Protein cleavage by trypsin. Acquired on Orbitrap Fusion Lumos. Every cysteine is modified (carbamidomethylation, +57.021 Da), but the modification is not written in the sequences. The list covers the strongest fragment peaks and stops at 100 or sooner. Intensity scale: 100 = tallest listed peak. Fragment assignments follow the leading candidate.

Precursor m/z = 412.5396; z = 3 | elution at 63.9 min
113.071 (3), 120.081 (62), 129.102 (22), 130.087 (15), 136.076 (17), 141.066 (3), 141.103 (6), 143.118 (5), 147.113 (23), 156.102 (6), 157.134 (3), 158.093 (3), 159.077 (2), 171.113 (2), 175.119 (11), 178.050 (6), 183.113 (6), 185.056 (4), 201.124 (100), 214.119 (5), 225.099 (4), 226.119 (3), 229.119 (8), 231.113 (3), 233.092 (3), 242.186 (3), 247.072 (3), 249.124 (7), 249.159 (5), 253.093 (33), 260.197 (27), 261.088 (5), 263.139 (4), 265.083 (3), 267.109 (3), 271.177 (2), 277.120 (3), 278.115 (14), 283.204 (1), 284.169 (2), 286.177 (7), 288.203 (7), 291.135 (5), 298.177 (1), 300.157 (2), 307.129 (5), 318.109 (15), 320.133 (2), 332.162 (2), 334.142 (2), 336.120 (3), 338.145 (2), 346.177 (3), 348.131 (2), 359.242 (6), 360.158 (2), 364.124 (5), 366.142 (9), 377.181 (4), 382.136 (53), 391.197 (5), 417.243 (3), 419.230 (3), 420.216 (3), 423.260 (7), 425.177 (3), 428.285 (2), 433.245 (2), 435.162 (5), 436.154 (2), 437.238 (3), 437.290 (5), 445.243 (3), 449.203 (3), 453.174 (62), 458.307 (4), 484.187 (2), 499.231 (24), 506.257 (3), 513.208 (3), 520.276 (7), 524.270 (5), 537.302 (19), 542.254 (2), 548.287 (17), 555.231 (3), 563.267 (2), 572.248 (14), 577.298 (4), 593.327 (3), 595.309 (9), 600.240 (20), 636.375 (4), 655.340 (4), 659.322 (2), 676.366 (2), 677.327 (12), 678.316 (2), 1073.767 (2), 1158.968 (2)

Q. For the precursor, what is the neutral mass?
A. M = (m/z − 1.00728) × 3 = 1234.597 Da.

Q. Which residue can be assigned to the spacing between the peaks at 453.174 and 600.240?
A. Taking the difference yields 147.066, in agreement with phenylalanine (F), residue mass 147.068.

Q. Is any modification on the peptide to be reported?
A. Nope.

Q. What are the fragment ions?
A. imm(F) (120.08), y1-18 (129.10), y1-17 (130.09), imm(Y) (136.08), y1 (147.11), VN internal (214.12), a2 (225.10), y2-18 (242.19), b2 (253.09), y2 (260.20), HE internal (267.11), NY internal (278.12), HEA-18 internal (320.13), HEA internal (338.15), b3-18 (364.12), VNY internal (377.18), b3 (382.14), NYI internal (391.20), y7-17^2 (419.23), y3 (423.26), a4 (425.18), b4-18 (435.16), b4 (453.17), y4-17 (520.28), y4 (537.30), a5 (572.25), b5 (600.24), y5 (636.38)

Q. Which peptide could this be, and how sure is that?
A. DHEAFVNYIK (high, 99%)

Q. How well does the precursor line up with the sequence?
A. Error in ppm: -1.0 (calculated m/z 412.5400).

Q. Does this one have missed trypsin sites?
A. None.

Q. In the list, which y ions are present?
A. y1, y2, y3, y4 and y5.